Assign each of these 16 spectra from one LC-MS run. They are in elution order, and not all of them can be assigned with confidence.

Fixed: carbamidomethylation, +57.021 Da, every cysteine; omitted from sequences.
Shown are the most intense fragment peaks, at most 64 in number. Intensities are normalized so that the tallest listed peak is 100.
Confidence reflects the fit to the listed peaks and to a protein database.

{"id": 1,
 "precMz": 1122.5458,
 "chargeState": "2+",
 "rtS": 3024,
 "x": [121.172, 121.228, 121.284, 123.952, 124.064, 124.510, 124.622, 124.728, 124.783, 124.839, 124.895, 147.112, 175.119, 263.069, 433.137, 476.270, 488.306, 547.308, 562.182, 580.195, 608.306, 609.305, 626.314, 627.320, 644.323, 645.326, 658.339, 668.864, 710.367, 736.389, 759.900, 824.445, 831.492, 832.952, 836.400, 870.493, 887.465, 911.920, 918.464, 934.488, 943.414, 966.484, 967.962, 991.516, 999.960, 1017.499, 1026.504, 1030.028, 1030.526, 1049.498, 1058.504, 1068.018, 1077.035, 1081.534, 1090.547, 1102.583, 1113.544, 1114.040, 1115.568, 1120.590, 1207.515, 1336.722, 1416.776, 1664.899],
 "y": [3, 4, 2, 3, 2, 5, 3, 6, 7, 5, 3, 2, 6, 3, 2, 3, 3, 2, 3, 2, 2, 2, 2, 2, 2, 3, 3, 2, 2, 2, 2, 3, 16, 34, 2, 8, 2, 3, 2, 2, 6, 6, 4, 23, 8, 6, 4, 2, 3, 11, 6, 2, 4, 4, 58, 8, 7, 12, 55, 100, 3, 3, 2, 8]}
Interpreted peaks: 1090.547 precursor-CH4SO^2, 832.952 y13^2, 991.516 y16^2, 1114.040 precursor-NH3^2, 1049.498 b17^2, 1664.899 y13, 999.960 b16^2, 1113.544 precursor-H2O^2, 943.414 b15^2, 824.445 y13-NH3^2, 562.182 b5-H2O, 488.306 y4, 263.069 b2, 580.195 b5, 433.137 b4-H2O, 147.112 y1
Proposed sequence: M[Oxidation]DSTEPPYSQK[Dimethyl]RYEEIVK
Posterior probability: 20%
Other contenders: M[Oxidation]DSTEPPYSQKR[Dimethyl]YEEIVK [15%]

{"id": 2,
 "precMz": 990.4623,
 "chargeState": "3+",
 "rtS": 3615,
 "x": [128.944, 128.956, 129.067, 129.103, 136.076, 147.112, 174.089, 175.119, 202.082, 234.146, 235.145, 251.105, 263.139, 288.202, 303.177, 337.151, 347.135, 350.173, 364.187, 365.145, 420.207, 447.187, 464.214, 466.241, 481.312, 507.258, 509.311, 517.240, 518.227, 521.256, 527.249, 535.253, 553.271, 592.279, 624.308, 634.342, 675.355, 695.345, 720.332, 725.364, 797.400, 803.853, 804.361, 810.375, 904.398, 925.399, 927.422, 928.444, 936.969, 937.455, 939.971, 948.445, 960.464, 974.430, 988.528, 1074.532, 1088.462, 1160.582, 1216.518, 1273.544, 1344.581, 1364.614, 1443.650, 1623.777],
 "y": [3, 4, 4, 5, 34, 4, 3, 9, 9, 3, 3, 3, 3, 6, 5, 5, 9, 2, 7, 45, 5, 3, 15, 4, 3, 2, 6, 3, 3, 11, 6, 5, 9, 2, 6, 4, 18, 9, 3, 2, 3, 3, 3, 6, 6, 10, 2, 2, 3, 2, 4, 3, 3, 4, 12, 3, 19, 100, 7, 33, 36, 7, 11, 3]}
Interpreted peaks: 136.076 imm. Y, 925.399 b15^2, 695.345 b5, 1216.518 b20-NH3^2, 129.103 y1-H2O, 147.112 y1, 234.146 y2, 927.422 y16-NH3^2, 937.455 b7
Proposed sequence: QQYFKQNCSQHESSPDISHFERSK at M+2
Posterior probability: 60%

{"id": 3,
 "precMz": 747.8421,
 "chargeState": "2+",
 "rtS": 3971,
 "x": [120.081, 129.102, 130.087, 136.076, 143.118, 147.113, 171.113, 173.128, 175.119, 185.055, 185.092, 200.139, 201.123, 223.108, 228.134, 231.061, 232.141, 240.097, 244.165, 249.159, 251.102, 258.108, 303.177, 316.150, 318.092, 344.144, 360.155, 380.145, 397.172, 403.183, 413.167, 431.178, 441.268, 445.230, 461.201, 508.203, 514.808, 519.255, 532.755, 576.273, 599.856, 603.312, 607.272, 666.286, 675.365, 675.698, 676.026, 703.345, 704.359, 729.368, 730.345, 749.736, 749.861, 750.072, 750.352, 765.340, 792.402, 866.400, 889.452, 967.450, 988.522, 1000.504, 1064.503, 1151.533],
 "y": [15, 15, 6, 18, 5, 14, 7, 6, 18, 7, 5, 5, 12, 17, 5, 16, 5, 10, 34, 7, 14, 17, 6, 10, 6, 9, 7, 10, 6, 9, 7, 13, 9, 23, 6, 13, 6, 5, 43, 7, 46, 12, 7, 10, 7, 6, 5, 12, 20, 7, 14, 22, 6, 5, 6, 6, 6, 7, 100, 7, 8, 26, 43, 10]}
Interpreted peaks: 1064.503 y10, 532.755 y10^2, 1000.504 y10-CH4SO, 175.119 y1, 258.108 int(EGA), 231.061 b2, 431.178 b4, 240.097 int(EGA-H2O), 666.286 y6, 316.150 a3, 1151.533 y11, 344.144 b3, 403.183 a4, 576.273 y11^2, 413.167 b4-H2O, 866.400 y8, 967.450 y9, 303.177 y3, 519.255 y5
Proposed sequence: N[Deamidated]DLSPTTVM[Oxidation]SEGAR
Posterior probability: 98%
Elemental formula: C59H99N17O26S
Monoisotopic mass: 1493.6668 Da
Protein's organism: Homo sapiens

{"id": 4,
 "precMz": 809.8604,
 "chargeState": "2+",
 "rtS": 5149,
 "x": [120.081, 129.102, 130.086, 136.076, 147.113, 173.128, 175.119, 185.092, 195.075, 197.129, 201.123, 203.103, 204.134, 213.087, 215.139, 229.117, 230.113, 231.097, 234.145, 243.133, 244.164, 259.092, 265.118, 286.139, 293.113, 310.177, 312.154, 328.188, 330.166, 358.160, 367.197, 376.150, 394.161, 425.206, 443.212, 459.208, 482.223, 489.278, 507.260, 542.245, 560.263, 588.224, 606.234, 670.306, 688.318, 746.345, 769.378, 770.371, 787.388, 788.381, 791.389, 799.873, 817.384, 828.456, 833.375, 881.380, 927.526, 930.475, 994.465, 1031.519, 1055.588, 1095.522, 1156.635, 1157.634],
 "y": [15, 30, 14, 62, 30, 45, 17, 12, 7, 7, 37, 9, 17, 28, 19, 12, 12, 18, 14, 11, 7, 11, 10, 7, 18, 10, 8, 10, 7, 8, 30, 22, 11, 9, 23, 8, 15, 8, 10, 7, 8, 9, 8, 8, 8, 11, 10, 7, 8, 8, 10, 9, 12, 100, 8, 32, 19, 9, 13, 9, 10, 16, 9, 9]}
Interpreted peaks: 136.076 imm. Y, 881.380 y7, 129.102 y1-H2O, 147.113 y1, 213.087 b2-H2O, 376.150 b3-H2O, 231.097 b2, 1095.522 y9, 130.086 y1-NH3, 994.465 y8, 817.384 y7-CH4SO, 394.161 b3, 746.345 y6-CH4SO, 203.103 a2, 1031.519 y9-CH4SO, 606.234 b5-H2O
Proposed sequence: ETYETLASDM[Oxidation]QWK at M+1
Posterior probability: 95%
Elemental formula: C70H104N16O26S
Monoisotopic mass: 1616.7028 Da
Protein's organism: Homo sapiens

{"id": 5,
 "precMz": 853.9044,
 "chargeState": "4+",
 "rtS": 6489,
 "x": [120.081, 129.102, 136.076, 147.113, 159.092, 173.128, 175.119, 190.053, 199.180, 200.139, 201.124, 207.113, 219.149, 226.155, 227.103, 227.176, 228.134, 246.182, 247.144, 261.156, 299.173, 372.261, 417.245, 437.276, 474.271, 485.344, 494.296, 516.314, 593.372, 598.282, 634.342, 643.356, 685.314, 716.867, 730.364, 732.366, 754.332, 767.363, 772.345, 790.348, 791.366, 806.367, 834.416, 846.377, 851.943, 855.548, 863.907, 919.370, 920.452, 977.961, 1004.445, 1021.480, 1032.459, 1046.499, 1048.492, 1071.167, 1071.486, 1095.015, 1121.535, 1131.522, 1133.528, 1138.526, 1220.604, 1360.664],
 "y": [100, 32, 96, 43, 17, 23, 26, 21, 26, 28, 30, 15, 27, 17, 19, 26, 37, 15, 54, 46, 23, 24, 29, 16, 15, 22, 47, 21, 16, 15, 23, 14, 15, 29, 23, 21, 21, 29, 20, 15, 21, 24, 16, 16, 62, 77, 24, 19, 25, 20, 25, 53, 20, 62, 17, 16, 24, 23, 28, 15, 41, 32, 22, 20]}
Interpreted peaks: 120.081 imm. F, 136.076 imm. Y, 1021.480 y18^2, 147.113 y1, 129.102 y1-H2O, 1138.526 y20^2, 201.124 b2, 920.452 y16^2, 372.261 y3, 863.907 y15^2, 1095.015 y19^2, 173.128 a2, 485.344 y4, 977.961 y17^2
Proposed sequence: LSPPSSSAASSYSFSDLNSTRGDADM[Oxidation]YDLPKK at M+2
Posterior probability: 90%
Elemental formula: C145H224N38O55S
Monoisotopic mass: 3409.5620 Da
Protein's organism: Homo sapiens

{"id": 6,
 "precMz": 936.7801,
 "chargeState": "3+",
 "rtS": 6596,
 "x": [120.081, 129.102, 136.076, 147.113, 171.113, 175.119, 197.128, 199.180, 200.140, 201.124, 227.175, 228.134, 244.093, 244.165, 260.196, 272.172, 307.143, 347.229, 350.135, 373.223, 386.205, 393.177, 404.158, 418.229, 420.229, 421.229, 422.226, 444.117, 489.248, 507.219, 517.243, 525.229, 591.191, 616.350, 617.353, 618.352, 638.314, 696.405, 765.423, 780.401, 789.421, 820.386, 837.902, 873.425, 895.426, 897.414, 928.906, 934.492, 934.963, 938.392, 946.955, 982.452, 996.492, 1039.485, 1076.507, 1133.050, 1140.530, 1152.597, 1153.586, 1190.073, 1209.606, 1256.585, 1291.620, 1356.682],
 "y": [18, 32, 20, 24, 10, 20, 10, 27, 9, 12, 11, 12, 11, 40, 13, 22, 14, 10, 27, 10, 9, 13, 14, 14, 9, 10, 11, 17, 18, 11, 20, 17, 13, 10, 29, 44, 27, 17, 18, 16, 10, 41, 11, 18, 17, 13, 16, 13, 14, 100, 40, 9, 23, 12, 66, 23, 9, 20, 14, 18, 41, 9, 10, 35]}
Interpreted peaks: 1076.507 y20^2, 946.955 y18^2, 638.314 b6-H2O, 996.492 y19^2, 1133.050 y21^2, 175.119 y1, 1190.073 y22^2, 873.425 y17^2, 120.081 imm. F, 525.229 b5-H2O, 780.401 y15^2, 897.414 b8-H2O, 837.902 y16^2
Proposed sequence: EPTTNICVFADEQVDRSPTGSGVTAR at M+1
Posterior probability: 90%
Elemental formula: C116H187N35O44S
Monoisotopic mass: 2806.3192 Da
Protein's organism: Homo sapiens

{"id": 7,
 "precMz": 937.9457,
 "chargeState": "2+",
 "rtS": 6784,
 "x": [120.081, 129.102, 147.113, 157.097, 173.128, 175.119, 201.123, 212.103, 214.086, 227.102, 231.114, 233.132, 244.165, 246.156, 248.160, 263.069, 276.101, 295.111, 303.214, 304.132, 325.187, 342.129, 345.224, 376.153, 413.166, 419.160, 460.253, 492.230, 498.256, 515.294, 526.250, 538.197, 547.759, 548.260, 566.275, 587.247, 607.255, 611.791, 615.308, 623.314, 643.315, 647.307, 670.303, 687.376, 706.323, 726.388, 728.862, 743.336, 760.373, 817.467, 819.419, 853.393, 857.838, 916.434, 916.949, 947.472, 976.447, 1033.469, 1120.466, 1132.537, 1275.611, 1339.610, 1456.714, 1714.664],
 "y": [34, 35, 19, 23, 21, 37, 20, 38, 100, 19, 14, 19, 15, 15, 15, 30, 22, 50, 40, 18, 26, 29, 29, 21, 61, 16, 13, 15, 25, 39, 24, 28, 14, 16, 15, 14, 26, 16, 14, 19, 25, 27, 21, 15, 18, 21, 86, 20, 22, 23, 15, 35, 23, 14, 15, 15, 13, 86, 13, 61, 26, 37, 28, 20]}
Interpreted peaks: 1033.469 y9, 728.862 y13^2, 1132.537 y10, 175.119 y1, 129.102 a1, 345.224 y3, 1456.714 y13, 325.187 int(PNI), 157.097 b1, 760.373 y6, 743.336 b6, 623.314 y5, 304.132 b2, 419.160 b3, 246.156 y2, 460.253 y4, 976.447 y8
Proposed sequence: [Carbamyl]-IM[Oxidation]DPNIVGSEHYDVAR
Posterior probability: 90%
Elemental formula: C79H123N23O28S
Monoisotopic mass: 1873.8629 Da
Protein's organism: Homo sapiens

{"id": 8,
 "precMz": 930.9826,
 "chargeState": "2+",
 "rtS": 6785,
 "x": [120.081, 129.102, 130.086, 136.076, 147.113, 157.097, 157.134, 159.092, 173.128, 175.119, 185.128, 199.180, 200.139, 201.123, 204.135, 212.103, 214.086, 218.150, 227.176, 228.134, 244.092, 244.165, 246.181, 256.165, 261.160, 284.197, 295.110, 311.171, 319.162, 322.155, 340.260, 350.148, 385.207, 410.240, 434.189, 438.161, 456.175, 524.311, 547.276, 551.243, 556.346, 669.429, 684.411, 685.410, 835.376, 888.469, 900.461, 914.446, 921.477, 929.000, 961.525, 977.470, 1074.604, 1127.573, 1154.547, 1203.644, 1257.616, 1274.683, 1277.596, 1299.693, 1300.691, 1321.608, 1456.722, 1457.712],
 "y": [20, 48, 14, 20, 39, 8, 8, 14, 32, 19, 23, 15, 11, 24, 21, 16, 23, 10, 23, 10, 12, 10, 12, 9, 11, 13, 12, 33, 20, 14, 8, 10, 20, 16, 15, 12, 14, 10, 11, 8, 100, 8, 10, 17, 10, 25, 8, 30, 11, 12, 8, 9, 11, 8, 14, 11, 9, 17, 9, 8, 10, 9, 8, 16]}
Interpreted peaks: 129.102 y1-H2O, 147.113 y1, 1274.683 y11, 130.086 y1-NH3, 456.175 b4-NH3, 246.181 y2, 244.092 b2, 1203.644 y10, 1074.604 y9, 921.477 precursor-H2O^2, 961.525 y8
Proposed sequence: QDQTLAELQNNM[Oxidation]VLVK at M+1
Posterior probability: 90%
Elemental formula: C78H134N22O28S
Monoisotopic mass: 1858.9459 Da
Protein's organism: Homo sapiens

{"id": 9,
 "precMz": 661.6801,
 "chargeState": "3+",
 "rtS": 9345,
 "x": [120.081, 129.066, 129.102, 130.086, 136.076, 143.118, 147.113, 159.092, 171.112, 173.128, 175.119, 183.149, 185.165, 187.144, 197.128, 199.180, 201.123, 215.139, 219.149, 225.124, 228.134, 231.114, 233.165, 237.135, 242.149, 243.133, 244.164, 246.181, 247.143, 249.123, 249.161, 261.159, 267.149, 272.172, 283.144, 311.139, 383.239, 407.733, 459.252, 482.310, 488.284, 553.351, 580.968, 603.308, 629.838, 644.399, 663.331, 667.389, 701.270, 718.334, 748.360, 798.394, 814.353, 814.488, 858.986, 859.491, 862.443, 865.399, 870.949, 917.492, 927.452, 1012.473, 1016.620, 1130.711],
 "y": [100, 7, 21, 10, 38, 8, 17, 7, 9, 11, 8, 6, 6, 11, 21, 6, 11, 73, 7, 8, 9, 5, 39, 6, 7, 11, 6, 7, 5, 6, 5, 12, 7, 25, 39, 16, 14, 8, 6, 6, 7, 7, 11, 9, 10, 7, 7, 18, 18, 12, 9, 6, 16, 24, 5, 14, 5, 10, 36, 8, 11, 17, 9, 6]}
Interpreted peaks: 120.081 imm. F, 215.139 a2, 870.949 y16^2, 129.102 y1-H2O, 667.389 y6, 147.113 y1, 814.353 b8, 383.239 y3, 243.133 b2, 580.968 y16^3, 130.086 y1-NH3, 407.733 y7^2, 225.124 b2-H2O, 553.351 y5, 488.284 int(LIFN), 246.181 y2, 482.310 y4, 862.443 y16-NH3^2
Proposed sequence: EIPN[Deamidated]GNTSELIFNAVHVK
Posterior probability: 80%
Other contenders: EIPNGN[Deamidated]TSELIFNAVHVK [15%]
Protein's organism: Homo sapiens

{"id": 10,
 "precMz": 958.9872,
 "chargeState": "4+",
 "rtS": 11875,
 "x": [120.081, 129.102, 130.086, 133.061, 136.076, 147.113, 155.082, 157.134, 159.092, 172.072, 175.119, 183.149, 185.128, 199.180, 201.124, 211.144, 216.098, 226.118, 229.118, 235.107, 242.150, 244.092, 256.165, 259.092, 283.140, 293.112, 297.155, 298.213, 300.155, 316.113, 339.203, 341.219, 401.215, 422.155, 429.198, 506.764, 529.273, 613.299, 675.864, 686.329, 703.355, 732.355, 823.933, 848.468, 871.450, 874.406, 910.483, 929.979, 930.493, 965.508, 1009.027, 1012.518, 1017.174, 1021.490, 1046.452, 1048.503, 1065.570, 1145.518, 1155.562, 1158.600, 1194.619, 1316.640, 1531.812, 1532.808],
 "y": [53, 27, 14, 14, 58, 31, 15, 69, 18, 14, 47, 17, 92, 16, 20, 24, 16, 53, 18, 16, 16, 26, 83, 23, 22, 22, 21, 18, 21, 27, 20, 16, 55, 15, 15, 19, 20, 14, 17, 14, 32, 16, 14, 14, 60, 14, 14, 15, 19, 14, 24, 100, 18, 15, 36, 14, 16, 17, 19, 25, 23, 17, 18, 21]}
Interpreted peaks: 136.076 imm. Y, 120.081 imm. F, 147.113 y1, 129.102 y1-H2O, 201.124 b2, 1065.570 b10, 130.086 y1-NH3
Proposed sequence: SLQTYLKSSGSVASLPQSDRSSSSSQESLNRPFSSK
Posterior probability: 25%
Other contenders: ALALDEAVSQSTQITEFHDKIEPM[Oxidation]LETLENLSSR at M+1 [10%]

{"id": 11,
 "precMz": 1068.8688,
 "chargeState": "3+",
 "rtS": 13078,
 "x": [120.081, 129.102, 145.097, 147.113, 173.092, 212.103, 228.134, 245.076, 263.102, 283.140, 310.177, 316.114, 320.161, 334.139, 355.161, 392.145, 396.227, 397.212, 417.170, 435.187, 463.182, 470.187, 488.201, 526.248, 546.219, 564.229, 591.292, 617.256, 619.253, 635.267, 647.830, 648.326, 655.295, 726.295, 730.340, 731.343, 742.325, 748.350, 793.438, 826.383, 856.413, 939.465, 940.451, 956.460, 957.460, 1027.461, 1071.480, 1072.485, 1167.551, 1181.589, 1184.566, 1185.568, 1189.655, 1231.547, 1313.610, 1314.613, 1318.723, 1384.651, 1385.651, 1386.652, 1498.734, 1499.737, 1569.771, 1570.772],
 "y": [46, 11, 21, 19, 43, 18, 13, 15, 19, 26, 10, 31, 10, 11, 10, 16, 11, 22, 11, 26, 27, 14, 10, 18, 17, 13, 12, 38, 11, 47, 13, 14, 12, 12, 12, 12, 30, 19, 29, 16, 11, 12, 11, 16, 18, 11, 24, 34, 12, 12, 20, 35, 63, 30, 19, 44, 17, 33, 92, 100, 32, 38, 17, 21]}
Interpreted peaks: 120.081 imm. F, 1498.734 y27-H2O^2, 1231.547 y11, 147.113 y1, 826.383 b6, 648.326 b10^2 13C, 647.830 b10^2, 939.465 b7, 591.292 b9^2, 1167.551 y11-CH4SO, 726.295 y6, 129.102 y1-H2O, 1027.461 y9
Proposed sequence: [Carbamyl]-FQEHLQLQNLGINPANIGFSTLTM[Oxidation]ESDK
Posterior probability: 25%

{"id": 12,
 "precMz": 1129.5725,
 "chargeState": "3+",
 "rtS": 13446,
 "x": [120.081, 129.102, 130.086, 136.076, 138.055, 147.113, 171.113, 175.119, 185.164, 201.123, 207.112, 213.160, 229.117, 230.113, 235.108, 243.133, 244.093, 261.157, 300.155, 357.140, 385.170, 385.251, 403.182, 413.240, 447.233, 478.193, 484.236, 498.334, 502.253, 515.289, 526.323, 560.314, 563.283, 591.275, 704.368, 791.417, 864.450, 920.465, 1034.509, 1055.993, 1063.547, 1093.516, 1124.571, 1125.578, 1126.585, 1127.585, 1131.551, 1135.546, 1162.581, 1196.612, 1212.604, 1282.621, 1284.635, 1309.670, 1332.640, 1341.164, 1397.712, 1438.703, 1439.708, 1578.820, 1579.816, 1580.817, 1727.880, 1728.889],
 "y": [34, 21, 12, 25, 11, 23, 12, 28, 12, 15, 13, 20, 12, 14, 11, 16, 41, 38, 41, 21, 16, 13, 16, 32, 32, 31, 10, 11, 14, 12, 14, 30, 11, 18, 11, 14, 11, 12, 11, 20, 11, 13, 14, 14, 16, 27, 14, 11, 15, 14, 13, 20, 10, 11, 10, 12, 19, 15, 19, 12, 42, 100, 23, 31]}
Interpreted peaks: 120.081 imm. F, 478.193 b4, 147.113 y1, 129.102 y1-H2O, 1397.712 y25^2, 591.275 b5, 1126.585 y20^2, 207.112 a2, 1212.604 y22^2, 1341.164 y24^2, 130.086 y1-NH3, 563.283 a5, 235.108 b2, 704.368 b6, 1332.640 b12
Proposed sequence: SFQDILEQTAAQVDALQGHLQQM[Oxidation]EQEALVK at M+2
Posterior probability: 90%
Elemental formula: C145H234N40O51S
Monoisotopic mass: 3383.6667 Da
Protein's organism: Homo sapiens

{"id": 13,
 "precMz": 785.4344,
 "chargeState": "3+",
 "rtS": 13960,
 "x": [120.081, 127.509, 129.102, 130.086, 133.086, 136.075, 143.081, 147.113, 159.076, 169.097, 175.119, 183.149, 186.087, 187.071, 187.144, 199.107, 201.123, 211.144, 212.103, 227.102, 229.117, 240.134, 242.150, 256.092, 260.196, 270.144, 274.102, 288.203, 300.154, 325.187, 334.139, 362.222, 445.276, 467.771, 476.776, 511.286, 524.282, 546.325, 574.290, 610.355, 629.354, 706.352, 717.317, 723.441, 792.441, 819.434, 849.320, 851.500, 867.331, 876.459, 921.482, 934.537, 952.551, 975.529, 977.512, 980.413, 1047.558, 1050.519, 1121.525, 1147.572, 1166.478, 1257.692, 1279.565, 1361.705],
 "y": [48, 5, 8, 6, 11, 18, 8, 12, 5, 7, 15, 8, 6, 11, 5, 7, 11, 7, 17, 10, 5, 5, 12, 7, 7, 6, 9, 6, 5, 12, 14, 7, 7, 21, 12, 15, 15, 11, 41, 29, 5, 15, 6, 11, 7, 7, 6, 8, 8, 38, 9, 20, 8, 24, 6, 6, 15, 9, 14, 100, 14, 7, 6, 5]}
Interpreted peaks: 1147.572 y9, 574.290 y9^2, 610.355 int(PATLQV), 136.075 imm. Y, 511.286 int(PATLQ), 175.119 y1, 921.482 y7, 1050.519 y8, 143.081 b1, 792.441 y6, 270.144 int(PAT), 288.203 y2, 240.134 b2, 1361.705 y11
Proposed sequence: [Carbamyl]-VPATLQVLQTLPEENYQVLR
Posterior probability: 35%

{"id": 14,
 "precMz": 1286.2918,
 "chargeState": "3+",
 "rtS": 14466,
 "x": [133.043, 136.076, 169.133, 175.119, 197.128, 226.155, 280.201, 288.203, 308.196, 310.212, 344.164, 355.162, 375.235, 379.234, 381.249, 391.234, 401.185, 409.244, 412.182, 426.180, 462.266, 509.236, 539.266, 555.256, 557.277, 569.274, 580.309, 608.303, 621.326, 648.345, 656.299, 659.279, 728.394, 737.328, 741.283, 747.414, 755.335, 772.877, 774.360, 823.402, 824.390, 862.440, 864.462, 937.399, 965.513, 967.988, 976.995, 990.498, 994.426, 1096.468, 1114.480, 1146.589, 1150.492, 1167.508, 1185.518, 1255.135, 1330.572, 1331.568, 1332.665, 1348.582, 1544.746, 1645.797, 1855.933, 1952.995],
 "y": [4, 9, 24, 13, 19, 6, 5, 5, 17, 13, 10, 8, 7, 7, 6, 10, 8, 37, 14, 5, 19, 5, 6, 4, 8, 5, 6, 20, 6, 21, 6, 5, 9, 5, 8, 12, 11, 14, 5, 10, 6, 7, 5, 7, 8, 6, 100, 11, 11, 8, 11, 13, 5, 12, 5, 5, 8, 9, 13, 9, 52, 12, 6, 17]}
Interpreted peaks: 976.995 y17^2, 1544.746 y13, 409.244 int(PPLT), 169.133 int(PV-CO), 648.345 y5, 608.303 b7, 197.128 int(PV), 462.266 y4, 308.196 int(PPL), 1952.995 y17, 772.877 y13^2, 412.182 b5, 175.119 y1, 310.212 int(PVI), 1332.665 y11, 1146.589 y10, 1167.508 b13-H2O, 747.414 y6, 1645.797 y14, 990.498 y8, 755.335 b8, 1114.480 b12, 344.164 int(PVM[Oxidation]), 823.402 y14^2, 136.076 imm. Y, 1348.582 b14, 1331.568 b14-H2O 13C, 401.185 int(DVW), 1330.572 b14-H2O, 355.162 b4, 557.277 int(PVISC), 1096.468 b12-H2O, 375.235 y3, 862.440 y7, 621.326 int(PPLTPD), 580.309 a7, 1855.933 y16, 967.988 y17-H2O^2, 737.328 b8-H2O, 509.236 b6, 1185.518 b13, 1255.135 y22^2, 288.203 y2, 133.043 imm. C(cam), 555.256 int(PDWGV)
Proposed sequence: SN[Ammonia-loss]GLGPVM[Oxidation]SGNTAYPVISCPPLTPDWGVQDVWSSLR
Posterior probability: 70%

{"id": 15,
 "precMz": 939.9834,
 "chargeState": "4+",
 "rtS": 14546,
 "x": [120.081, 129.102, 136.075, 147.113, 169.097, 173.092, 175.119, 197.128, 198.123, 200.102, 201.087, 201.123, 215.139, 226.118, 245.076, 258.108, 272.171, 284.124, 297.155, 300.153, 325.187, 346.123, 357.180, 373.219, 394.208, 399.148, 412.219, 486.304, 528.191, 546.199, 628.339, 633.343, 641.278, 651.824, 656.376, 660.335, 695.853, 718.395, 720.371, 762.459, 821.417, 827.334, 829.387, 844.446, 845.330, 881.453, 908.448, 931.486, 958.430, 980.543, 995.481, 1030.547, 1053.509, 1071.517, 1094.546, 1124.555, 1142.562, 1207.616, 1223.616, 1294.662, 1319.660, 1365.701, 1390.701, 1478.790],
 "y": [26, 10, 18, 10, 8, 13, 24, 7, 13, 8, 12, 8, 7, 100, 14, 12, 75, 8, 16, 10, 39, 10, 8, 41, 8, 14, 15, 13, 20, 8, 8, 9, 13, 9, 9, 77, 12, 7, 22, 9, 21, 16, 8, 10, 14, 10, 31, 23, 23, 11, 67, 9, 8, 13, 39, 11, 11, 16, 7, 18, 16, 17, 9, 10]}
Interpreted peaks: 226.118 int(PQ), 660.335 y12^2, 272.171 y2, 995.481 y9, 373.219 y3, 1094.546 y10, 325.187 int(PQV), 908.448 y8, 175.119 y1, 958.430 b9, 931.486 y9-CH4SO, 720.371 y6, 821.417 y7, 528.191 b5-H2O, 827.334 b8-H2O, 1319.660 y12, 297.155 int(APQ), 412.219 int(PQVS), 245.076 int(DE), 399.148 b4-H2O, 198.123 int(PQ-CO), 1071.517 b10, 173.092 a2, 486.304 y4, 641.278 b6-H2O, 695.853 y13^2, 201.087 b2, 1142.562 b11, 1124.555 b11-H2O, 346.123 int(TDE), 844.446 y8-CH4SO, 300.153 int(LDA), 633.343 y5, 1030.547 y10-CH4SO, 656.376 y6-CH4SO, 651.824 y12-NH3^2, 1390.701 y13, 169.097 int(AP), 201.123 int(SL), 357.180 int(ENL), 1053.509 b10-H2O, 546.199 b5, 284.124 b3-H2O, 628.339 y12-CH4SO^2, 197.128 int(LT-H2O), 215.139 int(LT)
Proposed sequence: EATDELDALLASLTENLIDHTVAPQVSSTSM[Oxidation]ITPR at M+2
Posterior probability: 80%
Other contenders: EATDELDALLASLTEN[Deamidated]LIDHTVAPQVSSTSM[Oxidation]ITPR at M+1 [20%]
Protein's organism: Homo sapiens

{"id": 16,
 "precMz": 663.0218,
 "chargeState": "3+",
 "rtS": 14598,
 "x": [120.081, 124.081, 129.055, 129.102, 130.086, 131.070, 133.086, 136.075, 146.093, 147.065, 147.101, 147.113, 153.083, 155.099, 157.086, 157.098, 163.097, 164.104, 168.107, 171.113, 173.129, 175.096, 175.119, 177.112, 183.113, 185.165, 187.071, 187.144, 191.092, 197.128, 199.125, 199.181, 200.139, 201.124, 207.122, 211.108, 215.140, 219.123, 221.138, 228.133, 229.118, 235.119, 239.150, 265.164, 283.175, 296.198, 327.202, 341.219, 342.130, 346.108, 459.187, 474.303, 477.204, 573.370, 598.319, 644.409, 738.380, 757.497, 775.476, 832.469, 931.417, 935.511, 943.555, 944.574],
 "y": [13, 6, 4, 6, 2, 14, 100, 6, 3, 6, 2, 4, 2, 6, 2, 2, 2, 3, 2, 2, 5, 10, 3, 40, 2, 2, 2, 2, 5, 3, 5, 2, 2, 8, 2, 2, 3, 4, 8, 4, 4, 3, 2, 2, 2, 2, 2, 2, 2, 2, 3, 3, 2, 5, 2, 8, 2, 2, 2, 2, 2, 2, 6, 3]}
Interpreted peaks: 644.409 y6, 943.555 y9, 573.370 y5, 474.303 y4, 459.187 b4-H2O, 175.119 y1, 477.204 b4, 757.497 y7, 346.108 b3-H2O, 931.417 b8
Proposed sequence: N[Deamidated]M[Oxidation]TIPEDILGEIAVSIVR
Posterior probability: 90%
Elemental formula: C86H147N21O30S
Monoisotopic mass: 1986.0343 Da
Protein's organism: Homo sapiens

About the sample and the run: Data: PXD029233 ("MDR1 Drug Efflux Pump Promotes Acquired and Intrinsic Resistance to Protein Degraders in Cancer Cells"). The origin of the sample is Homo sapiens. Recorded for this sample: strain: SUM159; material: cancer cells; resistance: MZ1-resistant; extract: total proteome. Digest: trypsin. Fragmented by HCD.